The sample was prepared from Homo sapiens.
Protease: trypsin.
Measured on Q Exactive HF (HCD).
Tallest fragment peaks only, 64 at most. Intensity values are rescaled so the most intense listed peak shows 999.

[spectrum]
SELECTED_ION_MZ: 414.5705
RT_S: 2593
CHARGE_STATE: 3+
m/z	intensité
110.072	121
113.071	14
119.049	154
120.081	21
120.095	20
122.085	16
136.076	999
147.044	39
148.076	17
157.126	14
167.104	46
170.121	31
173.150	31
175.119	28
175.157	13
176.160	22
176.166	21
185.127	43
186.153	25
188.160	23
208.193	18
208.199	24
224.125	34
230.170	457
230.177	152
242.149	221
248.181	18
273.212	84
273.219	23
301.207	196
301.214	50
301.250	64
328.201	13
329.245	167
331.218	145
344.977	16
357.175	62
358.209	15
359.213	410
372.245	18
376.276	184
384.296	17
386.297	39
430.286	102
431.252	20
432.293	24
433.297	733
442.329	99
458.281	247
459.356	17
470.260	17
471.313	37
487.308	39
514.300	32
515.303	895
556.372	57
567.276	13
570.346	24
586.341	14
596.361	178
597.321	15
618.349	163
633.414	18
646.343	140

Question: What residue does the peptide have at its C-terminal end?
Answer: K = lysine.

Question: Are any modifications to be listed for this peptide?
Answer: Yes: a TMT 6/10/11-plex tag on the N-terminus and a TMT 6/10/11-plex tag on K7.

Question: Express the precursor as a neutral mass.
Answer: It comes to 1240.690 Da, via (m/z − 1.00728) × 3.

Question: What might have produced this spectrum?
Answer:
- (+229.16)-EVGMYGK(+229.16) (confidence 0.99)

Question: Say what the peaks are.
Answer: 376.276 = y1 +K(+229.16), 433.297 = y2 +G, 596.361 = y3 +Y, 359.213 = b1 +(+229.16)-E, 458.281 = b2 +V, 515.303 = b3 +G, 646.343 = b4 +M, 331.218 = a1, 430.286 = a2, 487.308 = a3, 618.349 = a4, 136.076 = imm. Y, 230.170 = tag ion

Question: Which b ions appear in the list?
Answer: b1, b2, b3 and b4.